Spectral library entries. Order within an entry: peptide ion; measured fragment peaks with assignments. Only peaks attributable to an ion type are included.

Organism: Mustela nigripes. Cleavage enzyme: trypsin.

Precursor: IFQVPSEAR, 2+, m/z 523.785
<peaks>
175.120|3527 y1
233.165|3435 a2
246.155|1854 y2
261.160|1127 b2
280.146|449 y5 2+
384.707|407 y7-H2O 2+
389.220|1390 b3
514.775|563 parent-H2O 2+
542.259|1176 y5-NH3
559.283|9999 y5
658.352|3330 y6
769.380|1378 y7-NH3
786.410|4238 y7
933.483|1410 y8
</peaks>
Estimated confidence: 0.99